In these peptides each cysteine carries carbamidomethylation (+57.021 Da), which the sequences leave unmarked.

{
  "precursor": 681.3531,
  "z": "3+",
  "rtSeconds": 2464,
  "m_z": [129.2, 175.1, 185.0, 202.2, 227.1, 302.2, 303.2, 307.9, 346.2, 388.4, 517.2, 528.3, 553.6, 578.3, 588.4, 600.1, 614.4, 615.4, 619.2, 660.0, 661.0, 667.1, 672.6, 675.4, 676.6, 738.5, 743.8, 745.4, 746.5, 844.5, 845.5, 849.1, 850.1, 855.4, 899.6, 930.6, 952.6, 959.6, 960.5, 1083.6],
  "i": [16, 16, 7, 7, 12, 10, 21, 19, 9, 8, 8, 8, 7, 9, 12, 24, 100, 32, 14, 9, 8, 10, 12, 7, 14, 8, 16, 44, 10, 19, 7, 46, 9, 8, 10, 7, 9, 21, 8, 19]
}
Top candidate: [Carbamyl]-SNTPIKVDGKDVMPEVNR
Conf.: 75%
Marked peaks:
m/z 175.1: y1
m/z 227.1: b2-H2O
m/z 307.9: y5++
m/z 346.2: b3
m/z 388.4: y3
m/z 517.2: y4
m/z 600.1: b11++ or y16+++
m/z 614.4: y5
m/z 615.4: y5 M+1
m/z 675.4: prec-H2O+++
m/z 743.8: y13++
m/z 745.4: y6
m/z 746.5: y6 M+1
m/z 844.5: y7
m/z 845.5: y7 M+1
m/z 849.1: y15++
m/z 899.6: y16++
m/z 959.6: y8
m/z 960.5: y8 M+1
m/z 1083.6: b10

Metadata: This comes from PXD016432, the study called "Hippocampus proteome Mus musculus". The sample is from Mus musculus. The protein sample was treated with trypsin for digestion. Instrument used: Orbitrap Fusion ETD. Fragmentation used: HCD. Fragments were measured at unit resolution, so match them within 0.5 m/z.